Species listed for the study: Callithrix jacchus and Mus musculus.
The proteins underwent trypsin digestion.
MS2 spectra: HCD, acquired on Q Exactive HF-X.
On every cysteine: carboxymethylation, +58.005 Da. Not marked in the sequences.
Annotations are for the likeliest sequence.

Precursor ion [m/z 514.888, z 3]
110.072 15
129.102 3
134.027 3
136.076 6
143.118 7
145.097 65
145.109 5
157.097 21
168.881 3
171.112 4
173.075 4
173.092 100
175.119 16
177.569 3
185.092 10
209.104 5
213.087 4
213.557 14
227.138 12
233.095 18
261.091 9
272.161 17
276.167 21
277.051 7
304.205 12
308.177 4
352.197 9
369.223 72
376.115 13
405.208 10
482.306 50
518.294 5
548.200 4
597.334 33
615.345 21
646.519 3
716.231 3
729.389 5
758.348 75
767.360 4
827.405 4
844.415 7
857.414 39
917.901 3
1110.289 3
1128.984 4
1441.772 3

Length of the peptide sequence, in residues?
The peptide is 13 residues long.

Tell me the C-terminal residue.
R = arginine.

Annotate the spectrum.
175.119 [y1], 276.167 [y2], 405.208 [y3], 518.294 [y4], 615.345 [y5], 308.177 [y5++], 729.389 [y6], 844.415 [y7], 185.092 [b2], 597.334 [y5-H2O], 157.097 [a2], 110.072 [imm H]

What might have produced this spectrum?
SPDCTHDNPLETR [99%]
Probable co-eluting peptide: TAVCDIPPR [z=2] - 173.092 [b2], 272.161 [b3], 369.223 [y3], 482.306 [y4], 548.200 [b5], 758.348 [y6], 857.414 [y7]